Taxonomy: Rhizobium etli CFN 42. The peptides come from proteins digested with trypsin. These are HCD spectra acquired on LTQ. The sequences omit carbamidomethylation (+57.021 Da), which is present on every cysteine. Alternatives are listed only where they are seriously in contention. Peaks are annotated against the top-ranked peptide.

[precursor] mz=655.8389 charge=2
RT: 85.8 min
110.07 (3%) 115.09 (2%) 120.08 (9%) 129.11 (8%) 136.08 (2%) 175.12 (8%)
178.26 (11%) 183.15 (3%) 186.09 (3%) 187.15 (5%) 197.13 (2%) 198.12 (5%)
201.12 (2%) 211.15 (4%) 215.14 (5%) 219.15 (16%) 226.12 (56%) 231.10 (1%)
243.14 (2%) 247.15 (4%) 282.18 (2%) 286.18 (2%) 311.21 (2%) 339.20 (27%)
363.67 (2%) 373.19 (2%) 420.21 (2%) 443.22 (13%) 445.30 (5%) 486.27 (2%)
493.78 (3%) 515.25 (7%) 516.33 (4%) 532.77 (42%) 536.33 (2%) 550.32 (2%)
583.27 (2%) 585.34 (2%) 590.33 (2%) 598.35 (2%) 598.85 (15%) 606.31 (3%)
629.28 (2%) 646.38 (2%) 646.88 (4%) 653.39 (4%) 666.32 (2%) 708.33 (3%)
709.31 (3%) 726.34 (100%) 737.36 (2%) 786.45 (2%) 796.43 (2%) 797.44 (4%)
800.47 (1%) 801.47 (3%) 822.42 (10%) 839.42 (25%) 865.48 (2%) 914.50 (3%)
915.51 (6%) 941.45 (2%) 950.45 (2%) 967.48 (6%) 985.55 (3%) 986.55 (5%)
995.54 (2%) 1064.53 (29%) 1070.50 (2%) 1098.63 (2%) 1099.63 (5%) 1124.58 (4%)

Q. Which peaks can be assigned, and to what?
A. y1 at 175.12; y3 at 443.22; y5 at 629.28; y6 at 726.34; y6++ at 363.67; y7 at 839.42; y7++ at 420.21; y8 at 967.48; y9 at 1064.53; y9++ at 532.77; y10++ at 606.31; b2 at 247.15; b5 at 585.34; y6-H2O at 708.33; y6-NH3 at 709.31; y8-NH3 at 950.45; a2 at 219.15; int(IP-CO) at 183.15; int(PQ-CO) at 198.12; int(IP) at 211.15; int(PQ) at 226.12; int(IPA) at 282.18; int(PQI) at 339.20; int(FPQ) at 373.19; int(FPQI) at 486.27; H immonium at 110.07; F immonium at 120.08

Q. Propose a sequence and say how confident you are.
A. VFPQIPADHMR, confident, 99%

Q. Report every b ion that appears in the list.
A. b2 and b5.

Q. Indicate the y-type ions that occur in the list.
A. y1, y3, y5, y6, y7, y8, y9 and y10.

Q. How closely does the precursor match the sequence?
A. That is an error of +2.4 ppm, since the calculated m/z is 655.8373.